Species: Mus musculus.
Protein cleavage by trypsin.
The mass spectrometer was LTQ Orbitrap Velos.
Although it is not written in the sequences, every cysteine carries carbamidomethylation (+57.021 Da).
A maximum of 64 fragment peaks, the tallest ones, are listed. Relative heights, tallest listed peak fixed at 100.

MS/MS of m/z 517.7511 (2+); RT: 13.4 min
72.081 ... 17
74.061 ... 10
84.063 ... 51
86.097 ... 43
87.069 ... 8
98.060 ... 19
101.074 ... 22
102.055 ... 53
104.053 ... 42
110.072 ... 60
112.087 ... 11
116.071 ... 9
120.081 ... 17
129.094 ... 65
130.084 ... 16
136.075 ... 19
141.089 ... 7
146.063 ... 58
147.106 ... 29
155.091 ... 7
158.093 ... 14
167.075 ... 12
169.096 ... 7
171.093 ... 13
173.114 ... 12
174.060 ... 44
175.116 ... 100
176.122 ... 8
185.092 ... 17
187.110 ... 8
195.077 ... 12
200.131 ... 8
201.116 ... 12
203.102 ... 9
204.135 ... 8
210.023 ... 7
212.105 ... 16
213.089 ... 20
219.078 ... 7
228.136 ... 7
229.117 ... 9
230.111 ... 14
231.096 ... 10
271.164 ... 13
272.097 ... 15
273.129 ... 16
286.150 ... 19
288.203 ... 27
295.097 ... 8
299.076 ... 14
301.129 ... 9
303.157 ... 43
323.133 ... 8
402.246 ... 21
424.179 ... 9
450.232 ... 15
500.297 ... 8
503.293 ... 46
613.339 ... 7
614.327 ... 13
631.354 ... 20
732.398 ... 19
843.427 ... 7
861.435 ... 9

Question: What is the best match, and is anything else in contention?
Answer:
- [Acetyl]-METQTVQR [high, 99%]

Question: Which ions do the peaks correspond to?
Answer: 72.081 -> imm. V, 74.061 -> imm. T, 102.055 -> imm. E, 104.053 -> imm. M, 112.087 -> imm. R-NH3, 146.063 -> a1, 158.093 -> y1-NH3, 174.060 -> b1, 175.116 -> y1, 176.122 -> y1 iso1, 286.150 -> y2-NH3, 402.246 -> y3, 503.293 -> y4, 613.339 -> y5-H2O, 614.327 -> y5-NH3, 631.354 -> y5, 732.398 -> y6, 843.427 -> y7-H2O, 861.435 -> y7

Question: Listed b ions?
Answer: b1.